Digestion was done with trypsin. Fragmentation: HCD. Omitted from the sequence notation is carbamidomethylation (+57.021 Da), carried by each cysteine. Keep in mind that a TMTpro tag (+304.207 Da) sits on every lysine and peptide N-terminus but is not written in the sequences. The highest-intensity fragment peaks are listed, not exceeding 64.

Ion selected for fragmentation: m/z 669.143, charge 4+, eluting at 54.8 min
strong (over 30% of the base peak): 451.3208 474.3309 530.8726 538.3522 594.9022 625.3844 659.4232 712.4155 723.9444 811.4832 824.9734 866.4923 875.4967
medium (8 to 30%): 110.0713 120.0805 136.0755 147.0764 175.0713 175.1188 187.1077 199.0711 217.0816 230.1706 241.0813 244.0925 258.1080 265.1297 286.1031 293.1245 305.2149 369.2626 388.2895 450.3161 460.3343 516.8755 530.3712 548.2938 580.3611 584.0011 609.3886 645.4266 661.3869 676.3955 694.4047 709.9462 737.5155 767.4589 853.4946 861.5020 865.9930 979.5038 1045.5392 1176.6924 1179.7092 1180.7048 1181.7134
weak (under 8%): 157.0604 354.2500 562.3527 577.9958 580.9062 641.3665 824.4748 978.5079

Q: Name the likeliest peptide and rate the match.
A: KPLIQEESDTIVSSSK
Probability: 99%

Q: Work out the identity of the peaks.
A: y(1) +K at 451.3208, y(2) +S at 538.3522, y(3) +S at 625.3844, y(4) +S at 712.4155, y(5) +V at 811.4832, b(1) +K at 737.5155, b(1)^2 at 369.2626, b(3)^2 +PL at 474.3309, b(4)^2 +I at 530.8726, b(5)^2 +Q at 594.9022, b(6)^2 +E at 659.4232, b(7)^2 +E at 723.9444, b(8)^2 +S at 767.4589, b(9)^2 +D at 824.9734, b(10)^2 +T at 875.4967, y(4)-H2O at 694.4047, b(10)-H2O^2 at 866.4923, internal SS-CO at 147.0764, internal SS-H2O at 157.0604, internal SS at 175.0713, internal VS at 187.1077, internal ES-H2O at 199.0711, internal ES at 217.0816, internal QE at 258.1080, intact tag at 305.2149